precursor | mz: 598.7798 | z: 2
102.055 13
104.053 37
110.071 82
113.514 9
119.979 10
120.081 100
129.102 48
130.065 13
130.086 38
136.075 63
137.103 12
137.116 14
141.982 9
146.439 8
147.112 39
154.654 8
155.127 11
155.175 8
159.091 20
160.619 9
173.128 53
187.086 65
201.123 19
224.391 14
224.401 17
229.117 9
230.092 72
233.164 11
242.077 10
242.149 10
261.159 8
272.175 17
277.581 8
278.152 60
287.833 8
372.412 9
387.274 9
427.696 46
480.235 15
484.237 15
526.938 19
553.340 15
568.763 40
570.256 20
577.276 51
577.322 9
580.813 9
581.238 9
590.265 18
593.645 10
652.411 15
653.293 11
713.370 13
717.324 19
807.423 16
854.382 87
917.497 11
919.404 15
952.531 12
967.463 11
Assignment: (+43.01)-WLHFYEMK
Confidence: secure
Lower-ranked matches: none close
Modified residues: carbamylation on the N-terminus | Theoretical neutral mass: 1195.5485 Da | Precursor error: -2.8 ppm | Backbone bonds with an ion: 6 of 7 | Protein: Ester hydrolase C11orf54 (C11orf54, Q9H0W9) | Protein positions: 237-244 | Order not shown by the fragments: Y5-E6
What each peak is: y1 +K 147.112, y2 +M 278.152, y4 +YE 570.256, y5 +F 717.324, y6 +H 854.382, y6++ 427.696, y7 +L 967.463, y7++ 484.237, b1 +(+43.01)-W 230.092, b3 +LH 480.235, b6 +FYE 919.404, y1-H2O 129.102, y1-NH3 130.086, p-NH3++ 590.265, imm. E 102.055, imm. M 104.053, imm. H 110.071, imm. F 120.081, imm. Y 136.075, imm. W 159.091

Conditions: The sample is from Homo sapiens. Sample details: material: cells; strain: 143B.TK- and its rho0 derivative (mixed); method: SILAC labelling, Q Exactive; silac mix: rho0 cells versus parental 143B.TK- cells; fraction: pH 4. The peptides come from proteins digested with trypsin. Peptides were fragmented with HCD.